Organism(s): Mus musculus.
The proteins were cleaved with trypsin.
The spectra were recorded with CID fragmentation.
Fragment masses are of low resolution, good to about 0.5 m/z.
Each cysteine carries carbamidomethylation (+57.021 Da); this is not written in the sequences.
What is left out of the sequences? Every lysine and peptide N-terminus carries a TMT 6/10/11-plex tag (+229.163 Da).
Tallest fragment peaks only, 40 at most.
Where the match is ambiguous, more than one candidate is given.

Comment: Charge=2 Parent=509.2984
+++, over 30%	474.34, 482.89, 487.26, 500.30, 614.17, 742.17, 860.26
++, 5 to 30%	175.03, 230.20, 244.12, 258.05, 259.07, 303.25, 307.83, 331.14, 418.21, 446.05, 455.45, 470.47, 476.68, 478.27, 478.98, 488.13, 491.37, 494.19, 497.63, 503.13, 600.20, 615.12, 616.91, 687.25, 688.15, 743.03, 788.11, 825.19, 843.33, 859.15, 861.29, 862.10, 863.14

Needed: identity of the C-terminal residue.
The residue is arginine (R).

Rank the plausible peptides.
#1 TSPVQTR (99%)

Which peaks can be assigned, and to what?
ion	m/z
y1	175.03
y4	503.13
y5	600.20
y6	687.25
b1	331.14
b2	418.21
b4	614.17
b5	742.17
b6	843.33
y2-H2O	258.05
y2-NH3	259.07
b6-H2O	825.19
a3	487.26
p-H2O 2+	500.30
b4 13C	615.12
y6 13C	688.15
b5 13C	743.03